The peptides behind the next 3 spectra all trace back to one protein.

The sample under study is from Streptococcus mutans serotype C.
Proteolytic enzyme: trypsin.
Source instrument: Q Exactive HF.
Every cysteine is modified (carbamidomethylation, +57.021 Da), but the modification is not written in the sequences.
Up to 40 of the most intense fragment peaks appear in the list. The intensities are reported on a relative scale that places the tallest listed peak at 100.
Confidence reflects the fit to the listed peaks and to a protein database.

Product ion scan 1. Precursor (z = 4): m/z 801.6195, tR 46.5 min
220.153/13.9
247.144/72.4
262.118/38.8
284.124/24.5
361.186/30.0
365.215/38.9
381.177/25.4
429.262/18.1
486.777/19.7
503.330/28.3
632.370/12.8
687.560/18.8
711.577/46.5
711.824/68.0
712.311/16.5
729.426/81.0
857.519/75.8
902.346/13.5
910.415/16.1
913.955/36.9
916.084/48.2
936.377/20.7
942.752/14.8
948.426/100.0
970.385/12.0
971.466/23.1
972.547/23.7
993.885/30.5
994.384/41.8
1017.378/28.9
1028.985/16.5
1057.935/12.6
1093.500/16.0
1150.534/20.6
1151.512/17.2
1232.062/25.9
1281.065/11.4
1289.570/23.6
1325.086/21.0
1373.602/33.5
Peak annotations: 503.33 y4, 632.37 y5, 729.43 y6, 365.22 y6^2, 857.52 y7, 429.26 y7^2, 972.55 y8, 486.78 y8^2, 913.96 y14^2, 971.47 y15^2, 1028.99 y16^2, 1093.50 y17^2, 1150.53 y18^2, 1232.06 y19^2, 1289.57 y20^2, 1325.09 y21^2, 1373.60 y22^2, 916.08 y22^3, 948.43 y23^3, 711.58 y23^4, 247.14 b2, 361.19 b3, 1281.07 y20-17^2, 262.12 int(FN), 284.12 int(PAD), 381.18 int(PPAD), 711.82 y23^4 13C
Rank 1: VFNPPADYNEDDYYQREDDKPETVKR
Confidence in the match: 99%

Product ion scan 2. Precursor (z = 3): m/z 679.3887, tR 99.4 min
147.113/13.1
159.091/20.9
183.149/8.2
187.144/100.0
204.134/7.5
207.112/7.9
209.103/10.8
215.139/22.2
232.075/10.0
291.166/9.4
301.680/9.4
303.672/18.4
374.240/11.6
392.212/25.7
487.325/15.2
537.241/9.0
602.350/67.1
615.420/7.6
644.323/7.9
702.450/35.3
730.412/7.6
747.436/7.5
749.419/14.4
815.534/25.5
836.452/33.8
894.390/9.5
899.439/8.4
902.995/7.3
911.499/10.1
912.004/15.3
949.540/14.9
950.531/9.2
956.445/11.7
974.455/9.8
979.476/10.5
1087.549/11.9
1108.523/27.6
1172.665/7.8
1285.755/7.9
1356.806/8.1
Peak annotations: 147.11 y1, 374.24 y3, 487.33 y4, 615.42 y5, 702.45 y6, 815.53 y7, 1172.67 y10, 1285.76 y11, 1356.81 y12, 747.44 y13^2, 911.50 y16^2, 215.14 b2, 979.48 b9, 1108.52 b10, 903.00 y16-17^2, 187.14 a2, 209.10 int(AH), 912.00 y16^2 13C
Rank 1: TIEQAHALDEILSKLNLK
Confidence in the match: 90%
Apparently also in the isolation window: VKTDEAWGSLLSFPITSGK (3+), giving 204.13 y2, 291.17 y3, 392.21 y4, 602.35 y6, 644.32 b6, 749.42 y7, 836.45 y8, 949.54 y9, 974.46 b9

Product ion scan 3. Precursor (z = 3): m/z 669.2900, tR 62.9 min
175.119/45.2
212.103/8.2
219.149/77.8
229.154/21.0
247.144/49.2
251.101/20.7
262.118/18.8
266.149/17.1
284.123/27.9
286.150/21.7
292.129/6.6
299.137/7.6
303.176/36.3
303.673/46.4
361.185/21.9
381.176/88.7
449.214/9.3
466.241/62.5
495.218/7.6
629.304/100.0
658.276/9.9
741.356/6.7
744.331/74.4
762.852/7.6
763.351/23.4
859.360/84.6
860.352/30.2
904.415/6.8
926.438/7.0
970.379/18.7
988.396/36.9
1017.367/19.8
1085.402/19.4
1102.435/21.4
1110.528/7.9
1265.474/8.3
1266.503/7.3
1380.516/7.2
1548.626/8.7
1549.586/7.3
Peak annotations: 175.12 y1, 303.18 y2, 466.24 y3, 629.30 y4, 744.33 y5, 859.36 y6, 988.40 y7, 1102.44 y8, 1380.52 y10, 1548.63 y12, 247.14 b2, 361.19 b3, 741.36 b7, 904.42 b8, 286.15 y2-17, 449.21 y3-17, 970.38 y7-18, 1085.40 y8-17, 219.15 a2, 212.10 int(NP), 262.12 int(FN), 266.15 int(PPA), 284.12 int(PAD), 292.13 int(YQ), 381.18 int(PPAD)
Rank 1: VFNPPADYNEDDYYQR
Confidence in the match: 99%

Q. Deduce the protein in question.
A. Adenylate kinase (adk, Q8DS33).

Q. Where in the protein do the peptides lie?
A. TIEQAHALDEILSKLNLK (90-107), VFNPPADYNEDDYYQR (141-156), VFNPPADYNEDDYYQREDDKPETVKR (141-166).

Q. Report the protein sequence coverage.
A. Sequence coverage is 21% (44 of 212 residues).